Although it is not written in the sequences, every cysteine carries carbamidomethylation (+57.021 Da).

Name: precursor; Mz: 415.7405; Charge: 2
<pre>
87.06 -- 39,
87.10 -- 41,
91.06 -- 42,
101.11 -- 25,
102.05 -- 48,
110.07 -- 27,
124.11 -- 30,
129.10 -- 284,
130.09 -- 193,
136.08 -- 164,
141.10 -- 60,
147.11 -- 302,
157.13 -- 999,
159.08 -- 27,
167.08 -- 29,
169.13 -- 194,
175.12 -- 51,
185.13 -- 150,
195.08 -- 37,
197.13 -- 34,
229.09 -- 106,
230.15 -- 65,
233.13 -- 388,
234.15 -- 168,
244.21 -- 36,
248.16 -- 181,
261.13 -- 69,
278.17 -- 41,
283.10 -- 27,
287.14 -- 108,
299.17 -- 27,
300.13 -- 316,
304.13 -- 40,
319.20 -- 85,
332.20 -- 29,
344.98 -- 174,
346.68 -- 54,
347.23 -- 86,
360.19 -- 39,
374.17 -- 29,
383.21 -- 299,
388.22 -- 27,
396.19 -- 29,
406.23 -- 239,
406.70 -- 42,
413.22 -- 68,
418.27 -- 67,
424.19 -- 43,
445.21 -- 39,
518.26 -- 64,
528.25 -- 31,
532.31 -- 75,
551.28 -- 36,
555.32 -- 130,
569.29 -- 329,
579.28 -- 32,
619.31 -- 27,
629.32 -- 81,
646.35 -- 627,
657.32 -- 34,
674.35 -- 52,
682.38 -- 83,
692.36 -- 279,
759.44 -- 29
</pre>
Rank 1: AINNAISK
Confidence in the match: 50%
Not ruled out: ALNNAISK [50%]
I/L variants: identical fragment masses.
Precursor neutral mass: 829.466 Da
Peak annotations (first sequence):
- imm N, 87.06
- imm K, 101.11
- y1-H2O, 129.10
- y1-NH3, 130.09
- y1, 147.11
- a2, 157.13
- b2, 185.13
- y2, 234.15
- b3, 299.17
- int. NNA, 300.13
- y3, 347.23
- b4-NH3, 396.19
- b4, 413.22
- y4, 418.27
- y5, 532.31
- y6-NH3, 629.32
- y6, 646.35
- y7, 759.44
Probably mixed in: M(+15.99)LYSATK (2+), giving y2 248.16, b2 261.13, y3 319.20, y4 406.23, b3 424.19, y5 569.29, y6 682.38

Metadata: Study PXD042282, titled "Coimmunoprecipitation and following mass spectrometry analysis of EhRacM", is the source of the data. Sample organism: Entamoeba histolytica HM-1:IMSS. The sample: strain: HM-1:IMSS; material: trophozoites; genotype: empty vector (pEhEx-HA mock); treatment: DSP crosslinking; medium: BIS medium; extract: anti-HA co-immunoprecipitation eluate. For digestion, trypsin was used. Data acquired on Orbitrap Fusion Lumos.